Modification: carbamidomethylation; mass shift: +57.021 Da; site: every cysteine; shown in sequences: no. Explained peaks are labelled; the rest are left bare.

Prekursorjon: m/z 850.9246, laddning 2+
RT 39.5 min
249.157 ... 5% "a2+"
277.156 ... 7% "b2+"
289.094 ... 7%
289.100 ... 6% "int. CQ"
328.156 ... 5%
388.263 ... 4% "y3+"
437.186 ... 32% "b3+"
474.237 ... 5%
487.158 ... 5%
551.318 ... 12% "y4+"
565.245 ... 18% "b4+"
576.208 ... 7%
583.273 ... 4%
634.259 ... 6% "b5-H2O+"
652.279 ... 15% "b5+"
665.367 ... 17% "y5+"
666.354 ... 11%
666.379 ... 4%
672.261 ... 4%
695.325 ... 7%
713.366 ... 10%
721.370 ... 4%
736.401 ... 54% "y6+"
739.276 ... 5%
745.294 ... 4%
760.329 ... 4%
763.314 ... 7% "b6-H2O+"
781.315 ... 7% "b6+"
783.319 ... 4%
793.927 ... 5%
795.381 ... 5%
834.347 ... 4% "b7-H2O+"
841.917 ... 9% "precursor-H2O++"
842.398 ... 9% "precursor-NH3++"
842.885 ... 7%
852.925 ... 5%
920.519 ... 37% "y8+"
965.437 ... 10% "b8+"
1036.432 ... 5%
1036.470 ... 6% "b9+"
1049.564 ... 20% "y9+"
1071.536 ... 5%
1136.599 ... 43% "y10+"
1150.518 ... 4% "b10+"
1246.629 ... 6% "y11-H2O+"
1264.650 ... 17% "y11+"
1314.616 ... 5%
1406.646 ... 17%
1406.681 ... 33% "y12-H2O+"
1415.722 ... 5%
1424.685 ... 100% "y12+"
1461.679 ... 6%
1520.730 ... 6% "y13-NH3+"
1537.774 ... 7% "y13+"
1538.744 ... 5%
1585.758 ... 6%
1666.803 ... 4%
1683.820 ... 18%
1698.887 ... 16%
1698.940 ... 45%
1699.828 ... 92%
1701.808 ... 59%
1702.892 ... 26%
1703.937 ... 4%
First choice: YICQSEAIANYLQK
Certainty: 99%
Could also be: none found
Modified residues: only the fixed ones | Chemical formula: C75H117N19O24S | Matched intensity: 54% | Bond coverage: 10 of 13 | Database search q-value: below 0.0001 | Source protein: Uroporphyrinogen-III synthase (D1631_02310, A0A3M7TLA0) | Location: 87-100 | Measured neutral mass: 1699.835 Da | Residues the ladder does not order: A7-I8, L12-K14

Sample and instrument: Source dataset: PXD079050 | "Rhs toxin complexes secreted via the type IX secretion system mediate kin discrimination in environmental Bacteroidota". Material from Chryseobacterium nematophagum was analysed. Sample details: material: culture supernatant (secreted proteins); time: overnight culture; extract: TCA precipitation. Proteins were proteolysed with trypsin. MS used: timsTOF HT.